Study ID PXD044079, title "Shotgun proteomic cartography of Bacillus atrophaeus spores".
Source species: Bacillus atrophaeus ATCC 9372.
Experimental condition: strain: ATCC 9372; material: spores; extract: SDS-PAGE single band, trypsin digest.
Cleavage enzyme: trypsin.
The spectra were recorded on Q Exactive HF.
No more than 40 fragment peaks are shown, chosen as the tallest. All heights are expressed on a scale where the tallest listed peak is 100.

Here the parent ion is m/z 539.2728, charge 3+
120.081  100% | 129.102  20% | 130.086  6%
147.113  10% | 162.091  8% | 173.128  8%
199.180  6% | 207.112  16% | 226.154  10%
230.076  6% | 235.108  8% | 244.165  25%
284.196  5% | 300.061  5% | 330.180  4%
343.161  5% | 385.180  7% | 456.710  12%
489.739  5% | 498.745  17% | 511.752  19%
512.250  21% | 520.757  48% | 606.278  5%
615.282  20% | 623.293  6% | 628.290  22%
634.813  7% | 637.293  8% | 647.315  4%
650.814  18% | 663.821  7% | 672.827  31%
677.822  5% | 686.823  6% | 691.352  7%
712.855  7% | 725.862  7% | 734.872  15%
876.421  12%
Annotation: 147.113 is y1, 244.165 is y2, 634.813 is y11²⁺, 691.352 is y12²⁺, 734.872 is y13²⁺, 235.108 is b2, 129.102 is y1-H2O, 130.086 is y1-NH3, 226.154 is y2-H2O, 725.862 is y13-H2O²⁺, 330.180 is b3-H2O, 207.112 is a2, 120.081 is F immonium
Proposed peptide: FSILDPVNTFTVPK, carrying a calcium ion in place of two protons (+37.947 Da) at an undetermined site
Confidence: uncertain, 40%
Observed mass: 1614.797 Da